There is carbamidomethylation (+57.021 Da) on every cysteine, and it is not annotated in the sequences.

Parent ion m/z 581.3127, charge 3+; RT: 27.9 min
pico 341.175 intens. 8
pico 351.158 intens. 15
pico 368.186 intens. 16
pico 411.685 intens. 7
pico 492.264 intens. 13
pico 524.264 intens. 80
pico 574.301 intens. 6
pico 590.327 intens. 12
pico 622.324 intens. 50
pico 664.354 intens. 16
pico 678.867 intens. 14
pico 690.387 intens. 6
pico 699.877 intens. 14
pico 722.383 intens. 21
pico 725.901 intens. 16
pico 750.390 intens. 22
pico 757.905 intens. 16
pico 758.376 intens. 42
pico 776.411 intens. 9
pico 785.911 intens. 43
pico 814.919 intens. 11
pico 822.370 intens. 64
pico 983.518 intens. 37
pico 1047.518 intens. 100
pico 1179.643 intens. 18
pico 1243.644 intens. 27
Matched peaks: 822.370 y7, 411.685 y7^2, 1047.518 y9 +PK, 524.264 y9^2, 1243.644 y11 +PV, 622.324 y11^2, 678.867 y12^2 +L, 722.383 y13^2 +S, 757.905 y14^2 +A, 814.919 y15^2 +N, 758.376 y7-64, 983.518 y9-64, 492.264 y9-64^2, 1179.643 y11-64, 590.327 y11-64^2, 690.387 y13-64^2, 725.901 y14-64^2
Suggested sequence: LNASLPVPKPM[+15.9949]ENSTK, probable, 90%
Modifications: oxidation on M11 | Calculated monoisotopic mass: 1740.9080 Da | Error: +4.7 ppm | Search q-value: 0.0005 | Precursor neutral mass: 1740.916 Da | Residues the ladder does not order: P6-V7, P8-K9, P10-K16

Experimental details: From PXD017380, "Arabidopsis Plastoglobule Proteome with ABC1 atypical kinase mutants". Taxon: Arabidopsis thaliana. Sample conditions: strain: Col-0; time: 2.5 weeks growth; medium: soil, 16 hour photoperiod. Proteins were cut into peptides with trypsin. Spectra from Q Exactive.